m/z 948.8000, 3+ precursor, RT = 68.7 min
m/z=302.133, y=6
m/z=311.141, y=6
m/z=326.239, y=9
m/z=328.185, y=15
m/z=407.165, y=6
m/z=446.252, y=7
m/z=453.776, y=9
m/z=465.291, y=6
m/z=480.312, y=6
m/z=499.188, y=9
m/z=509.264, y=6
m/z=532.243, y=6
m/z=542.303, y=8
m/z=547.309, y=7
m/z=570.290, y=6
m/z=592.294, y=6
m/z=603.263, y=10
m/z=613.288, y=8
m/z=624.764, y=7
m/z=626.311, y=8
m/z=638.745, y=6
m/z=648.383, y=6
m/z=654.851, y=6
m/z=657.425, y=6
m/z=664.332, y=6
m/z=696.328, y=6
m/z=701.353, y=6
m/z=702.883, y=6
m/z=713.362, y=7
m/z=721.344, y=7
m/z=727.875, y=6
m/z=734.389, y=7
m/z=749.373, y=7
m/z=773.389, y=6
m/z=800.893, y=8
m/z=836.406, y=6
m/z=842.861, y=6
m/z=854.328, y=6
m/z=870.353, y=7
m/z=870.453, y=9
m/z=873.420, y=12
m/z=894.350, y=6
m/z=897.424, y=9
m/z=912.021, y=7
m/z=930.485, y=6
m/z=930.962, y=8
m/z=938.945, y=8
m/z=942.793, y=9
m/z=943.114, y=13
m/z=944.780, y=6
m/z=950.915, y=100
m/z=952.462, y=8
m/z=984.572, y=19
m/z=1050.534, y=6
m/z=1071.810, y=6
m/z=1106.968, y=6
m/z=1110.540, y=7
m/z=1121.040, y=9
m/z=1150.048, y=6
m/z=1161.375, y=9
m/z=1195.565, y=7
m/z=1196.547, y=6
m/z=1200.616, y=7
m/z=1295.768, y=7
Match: LDVYLSHNPAGTSVQNMFHWTQ(+0.98)AVK
Reliability: 0.55
Measured neutral mass: 2843.378 Da
Peak identities: 446.25 (y4), 547.31 (y5), 870.45 (y7), 509.26 (y8++), 1121.04 (y20++), 328.19 (b3), 1110.54 (b10), 727.88 (b14++), 626.31 (b12-NH3++), 942.79 (p-H2O+++), 943.11 (p-NH3+++)

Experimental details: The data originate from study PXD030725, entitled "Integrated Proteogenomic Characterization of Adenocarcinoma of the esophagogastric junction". Origin (species): Homo sapiens. Sample details: material: esophagogastric junction tissue. Protease used: trypsin. Acquired on autoflex.